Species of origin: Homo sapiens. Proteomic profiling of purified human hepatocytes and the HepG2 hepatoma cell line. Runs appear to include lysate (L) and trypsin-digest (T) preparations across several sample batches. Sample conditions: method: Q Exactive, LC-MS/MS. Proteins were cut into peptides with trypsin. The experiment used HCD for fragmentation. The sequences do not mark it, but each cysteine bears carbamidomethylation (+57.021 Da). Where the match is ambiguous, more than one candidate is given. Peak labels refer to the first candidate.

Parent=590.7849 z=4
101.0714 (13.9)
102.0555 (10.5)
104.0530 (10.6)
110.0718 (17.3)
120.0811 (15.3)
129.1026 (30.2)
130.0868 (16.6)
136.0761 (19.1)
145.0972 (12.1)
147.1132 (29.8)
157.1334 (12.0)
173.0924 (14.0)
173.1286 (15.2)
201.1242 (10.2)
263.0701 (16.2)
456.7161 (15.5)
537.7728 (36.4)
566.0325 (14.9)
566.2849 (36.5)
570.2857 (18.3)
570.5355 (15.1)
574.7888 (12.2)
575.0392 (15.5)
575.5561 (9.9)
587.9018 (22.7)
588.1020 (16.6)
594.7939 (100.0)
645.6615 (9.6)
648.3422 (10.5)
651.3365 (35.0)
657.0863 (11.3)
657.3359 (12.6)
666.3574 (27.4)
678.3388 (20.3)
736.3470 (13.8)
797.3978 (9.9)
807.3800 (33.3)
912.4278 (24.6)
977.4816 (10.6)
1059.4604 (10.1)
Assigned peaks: y1 = 147.1132, y5 = 678.3388, y6 = 807.3800, y8 = 977.4816, y9^2 = 537.7728, y10^2 = 566.2849, y11^2 = 594.7939, y12^2 = 651.3365, b2 = 173.0924, b7 = 666.3574, b8 = 797.3978, b9 = 912.4278, b9^2 = 456.7161, b10 = 1059.4604, y1-H2O = 129.1026, y1-NH3 = 130.0868, b7-H2O = 648.3422, a2 = 145.0972, parent-CH4SO^4 = 574.7888, DM[+15.9949] internal = 263.0701, immonium Q = 101.0714, immonium E = 102.0555, immonium M = 104.0530, immonium H = 110.0718, parent-CH4SO^4 13C = 575.0392
Candidates, best first:
* TAIHTAAMDM[+15.9949]LGGPGIESQCRK (almost certain)
PTMs: oxidation on M10
Matched intensity: 72%
Source protein: Hydroxysteroid dehydrogenase-like protein 2 (HSDL2, Q6YN16)
Location: 199-220
Taxon: Homo sapiens